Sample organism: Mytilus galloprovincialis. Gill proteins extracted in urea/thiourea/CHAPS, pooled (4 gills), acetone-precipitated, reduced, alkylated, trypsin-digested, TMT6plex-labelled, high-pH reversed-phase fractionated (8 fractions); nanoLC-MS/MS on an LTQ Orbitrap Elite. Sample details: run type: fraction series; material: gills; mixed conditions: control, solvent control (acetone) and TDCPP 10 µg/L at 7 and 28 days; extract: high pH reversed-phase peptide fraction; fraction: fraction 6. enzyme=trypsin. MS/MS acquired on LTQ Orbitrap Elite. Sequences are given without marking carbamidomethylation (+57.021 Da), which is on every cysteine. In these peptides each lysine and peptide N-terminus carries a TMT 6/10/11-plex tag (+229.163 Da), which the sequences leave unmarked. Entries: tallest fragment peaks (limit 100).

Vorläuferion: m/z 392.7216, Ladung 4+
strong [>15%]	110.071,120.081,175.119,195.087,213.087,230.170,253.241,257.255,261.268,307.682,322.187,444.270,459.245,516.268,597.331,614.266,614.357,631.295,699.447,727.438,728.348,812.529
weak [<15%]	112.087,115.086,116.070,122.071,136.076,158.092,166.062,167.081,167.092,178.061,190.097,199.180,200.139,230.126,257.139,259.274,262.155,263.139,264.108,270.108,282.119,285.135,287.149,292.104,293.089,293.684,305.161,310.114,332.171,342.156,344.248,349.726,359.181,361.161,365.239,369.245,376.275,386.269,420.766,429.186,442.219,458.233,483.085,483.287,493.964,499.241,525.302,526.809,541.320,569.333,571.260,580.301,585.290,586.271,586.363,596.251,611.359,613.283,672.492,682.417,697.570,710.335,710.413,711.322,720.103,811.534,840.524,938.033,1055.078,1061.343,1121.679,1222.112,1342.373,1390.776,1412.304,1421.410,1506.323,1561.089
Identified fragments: 110.071 -> imm H, 112.087 -> imm R-NH3, 120.081 -> imm F, 158.092 -> y1-NH3, 167.092 -> int GH-CO, 175.119 -> y1, 195.087 -> int GH, 213.087 -> int PN[+0.9840], 230.126 -> y3++, 230.170 -> intact tag, 257.139 -> int HF-CO, 270.108 -> int PN[+0.9840]G, 285.135 -> int HF, 305.161 -> y2-NH3, 307.682 -> b3++, 310.114 -> int N[+0.9840]GH, 322.187 -> y2, 342.156 -> int GHF, 386.269 -> b1, 420.766 -> b5++, 442.219 -> y3-NH3, 459.245 -> y3, 483.287 -> b2-NH3, 499.241 -> y4-NH3, 516.268 -> y4, 526.809 -> b7++, 586.363 -> a3, 597.331 -> b3-NH3, 614.266 -> y5-NH3, 614.357 -> b3, 631.295 -> y5, 699.447 -> a4, 710.413 -> b4-NH3, 711.322 -> y6-NH3, 727.438 -> b4, 728.348 -> y6, 812.529 -> a5, 840.524 -> b5
Best candidate: RNNIIPN[+0.9840]GHFR
Confidence: almost certain
Molecular formula: C66[13C]4H111N22[15N]O18 | Theoretical neutral mass: 1566.8582 Da | Precursor error: -0.6 ppm | Share of listed intensity explained: 74% | Taxon: Mytilus galloprovincialis